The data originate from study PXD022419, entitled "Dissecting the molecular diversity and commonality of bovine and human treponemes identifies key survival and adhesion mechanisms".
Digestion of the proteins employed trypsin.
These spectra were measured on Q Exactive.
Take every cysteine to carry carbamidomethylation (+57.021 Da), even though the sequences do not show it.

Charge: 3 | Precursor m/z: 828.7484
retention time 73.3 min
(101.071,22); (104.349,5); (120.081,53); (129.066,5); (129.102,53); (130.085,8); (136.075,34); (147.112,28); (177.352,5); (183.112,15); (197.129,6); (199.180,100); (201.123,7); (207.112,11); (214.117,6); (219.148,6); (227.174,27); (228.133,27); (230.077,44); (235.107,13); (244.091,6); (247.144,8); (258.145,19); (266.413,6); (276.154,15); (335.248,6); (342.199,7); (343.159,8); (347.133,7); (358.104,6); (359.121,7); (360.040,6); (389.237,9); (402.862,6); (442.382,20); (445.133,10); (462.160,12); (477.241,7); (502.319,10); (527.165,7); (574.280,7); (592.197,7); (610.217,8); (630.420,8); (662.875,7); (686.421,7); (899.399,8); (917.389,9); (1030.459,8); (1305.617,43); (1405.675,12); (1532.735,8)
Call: ILDNYSFVQVMNEDADKIIEK (prob. 90%)
Calculated monoisotopic mass: 2483.2254 Da | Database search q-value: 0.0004 | Order not shown by the fragments: N4-V8, Q9-V10, M11-D16
Explained peaks: 147.112 = y1, 276.154 = y2, 389.237 = y3, 502.319 = y4, 630.420 = y5, 1305.617 = y11, 1532.735 = y13, 227.174 = b2, 342.199 = b3, 129.102 = y1-18, 130.085 = y1-17, 258.145 = y2-18, 199.180 = a2, 207.112 = internal SF-28, 219.148 = internal FV-28, 228.133 = internal VQ, 230.077 = internal DN, 235.107 = internal SF, 244.091 = internal NE, 247.144 = internal FV, 343.159 = internal LDN, 101.071 = immonium Q, 120.081 = immonium F, 136.075 = immonium Y